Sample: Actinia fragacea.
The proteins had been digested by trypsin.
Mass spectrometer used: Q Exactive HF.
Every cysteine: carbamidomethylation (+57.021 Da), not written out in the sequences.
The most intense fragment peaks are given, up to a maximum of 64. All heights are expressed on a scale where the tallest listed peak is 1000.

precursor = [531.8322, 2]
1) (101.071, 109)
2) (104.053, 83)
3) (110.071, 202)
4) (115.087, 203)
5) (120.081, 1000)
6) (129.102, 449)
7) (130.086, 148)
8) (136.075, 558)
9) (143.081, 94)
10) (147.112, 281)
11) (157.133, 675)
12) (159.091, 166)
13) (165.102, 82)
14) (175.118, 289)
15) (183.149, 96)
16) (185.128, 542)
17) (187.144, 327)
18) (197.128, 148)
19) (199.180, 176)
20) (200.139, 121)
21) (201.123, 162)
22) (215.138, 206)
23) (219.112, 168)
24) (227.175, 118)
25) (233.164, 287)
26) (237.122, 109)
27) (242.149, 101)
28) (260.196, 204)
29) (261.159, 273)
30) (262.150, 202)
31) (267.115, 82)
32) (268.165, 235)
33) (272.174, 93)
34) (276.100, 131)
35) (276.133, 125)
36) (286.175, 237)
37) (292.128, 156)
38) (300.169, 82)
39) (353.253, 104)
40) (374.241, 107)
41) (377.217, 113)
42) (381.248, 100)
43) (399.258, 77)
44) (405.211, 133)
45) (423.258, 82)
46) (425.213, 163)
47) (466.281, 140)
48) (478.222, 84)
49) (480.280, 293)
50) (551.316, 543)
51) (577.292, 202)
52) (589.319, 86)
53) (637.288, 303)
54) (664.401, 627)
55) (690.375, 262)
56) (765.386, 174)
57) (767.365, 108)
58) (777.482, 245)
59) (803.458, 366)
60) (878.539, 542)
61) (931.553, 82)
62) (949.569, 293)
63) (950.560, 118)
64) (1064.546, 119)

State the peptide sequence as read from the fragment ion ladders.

The precursor, m/z 531.8322 with charge state 2+, has neutral mass 1061.650 Da.

Start at 19.018 (water plus a proton) and follow the y series from the C-terminus:
y1 147.112: +128.094 = K
y2 260.196: +113.084 = L/I
y3 423.258: +163.062 = Y
y4 480.280: +57.022 = G
y5 551.316: +71.036 = A
y6 664.401: +113.085 = L/I
y7 777.482: +113.081 = L/I
y8 878.539: +101.057 = T
y9 949.569: +71.030 = A
MH+ exceeds the last y ion by 113.09, corresponding to L/I

In the b series, reading runs from the N-terminus and begins at a proton (1.007):
b2 185.128: +184.121 = maybe A + L/I; order not shown
b3 286.175: +101.047 = T
b4 399.258: +113.083 = L/I
b 803.458: +404.200 = a gap that this step does not resolve
Taking water and the last b ion from MH+ leaves 241.19 = maybe K + L/I; order not shown

So the match is IATLIAGYLK, and its mass works out to 1061.648 Da. Caveat: nothing in these steps tells L from I.

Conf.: very high
Annotated peaks: [(147.11, "y1"), (260.20, "y2"), (423.26, "y3"), (480.28, "y4"), (551.32, "y5"), (664.40, "y6"), (777.48, "y7"), (878.54, "y8"), (949.57, "y9"), (185.13, "b2"), (286.18, "b3"), (399.26, "b4"), (803.46, "b8"), (129.10, "y1-H2O"), (130.09, "y1-NH3"), (931.55, "y9-H2O"), (466.28, "y9-H2O++"), (268.17, "b3-H2O"), (381.25, "b4-H2O"), (157.13, "a2"), (187.14, "int TL-CO"), (197.13, "int TL-H2O"), (199.18, "int LI-CO"), (215.14, "int TL"), (227.18, "int LI"), (242.15, "int IAG"), (292.13, "int AGY"), (405.21, "int IAGY"), (136.08, "Imm-Y")]